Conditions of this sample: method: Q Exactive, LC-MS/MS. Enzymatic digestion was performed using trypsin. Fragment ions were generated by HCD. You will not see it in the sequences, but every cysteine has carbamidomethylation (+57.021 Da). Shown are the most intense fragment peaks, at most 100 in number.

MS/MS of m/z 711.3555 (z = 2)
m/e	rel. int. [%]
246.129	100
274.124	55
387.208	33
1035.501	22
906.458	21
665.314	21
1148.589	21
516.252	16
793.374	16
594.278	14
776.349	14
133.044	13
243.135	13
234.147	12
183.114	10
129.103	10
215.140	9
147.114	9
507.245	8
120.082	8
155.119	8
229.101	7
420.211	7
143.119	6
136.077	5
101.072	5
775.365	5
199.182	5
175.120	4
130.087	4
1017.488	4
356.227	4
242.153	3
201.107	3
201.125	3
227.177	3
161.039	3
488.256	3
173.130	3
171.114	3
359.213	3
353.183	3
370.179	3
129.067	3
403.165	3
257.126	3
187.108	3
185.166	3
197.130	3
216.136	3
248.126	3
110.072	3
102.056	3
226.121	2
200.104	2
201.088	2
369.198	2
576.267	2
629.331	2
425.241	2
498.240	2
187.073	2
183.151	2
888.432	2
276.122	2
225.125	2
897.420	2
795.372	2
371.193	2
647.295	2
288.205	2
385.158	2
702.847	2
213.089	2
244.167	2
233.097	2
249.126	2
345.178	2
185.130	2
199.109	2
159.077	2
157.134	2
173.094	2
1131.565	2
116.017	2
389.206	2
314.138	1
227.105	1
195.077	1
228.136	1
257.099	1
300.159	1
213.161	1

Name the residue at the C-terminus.
K = lysine.

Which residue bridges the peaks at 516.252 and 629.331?
A gap of 113.079 fits leucine or isoleucine (L/I), residue mass 113.084.

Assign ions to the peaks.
[(147.114, "y1 +K"), (234.147, "y2 +S"), (420.211, "y4 +GE"), (507.245, "y5 +S"), (594.278, "y6 +S"), (665.314, "y7 +A"), (793.374, "y8 +Q"), (906.458, "y9 +I"), (1035.501, "y10 +Q[Deamidated]"), (1148.589, "y11 +L"), (274.124, "b2 +CL"), (387.208, "b3 +L"), (516.252, "b4 +Q[Deamidated]"), (629.331, "b5 +I"), (129.103, "y1-H2O"), (130.087, "y1-NH3"), (216.136, "y2-H2O"), (345.178, "y3-H2O"), (576.267, "y6-H2O"), (775.365, "y8-H2O"), (776.349, "y8-NH3"), (1017.488, "y10-H2O"), (1131.565, "y11-NH3"), (369.198, "b3-H2O"), (498.240, "b4-H2O"), (133.044, "a1"), (246.129, "a2"), (359.213, "a3"), (488.256, "a4"), (702.847, "prec-NH3++"), (159.077, "int(AS)"), (187.073, "int(GE)"), (199.182, "int(LL-CO)"), (200.104, "int(QA)"), (215.140, "int(LQ[Deamidated]-CO)"), (227.177, "int(LL)"), (242.153, "int(IQ)"), (243.135, "int(LQ[Deamidated])"), (371.193, "int(Q[Deamidated]IQ)"), (101.072, "imm Q"), (102.056, "imm E")]

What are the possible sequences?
{"CLLQ[Deamidated]IQASSGESK": 0.99}

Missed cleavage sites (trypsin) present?
It has none.

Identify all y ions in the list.
y1, y2, y4, y5, y6, y7, y8, y9, y10 and y11.

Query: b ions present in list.
b2, b3, b4 and b5.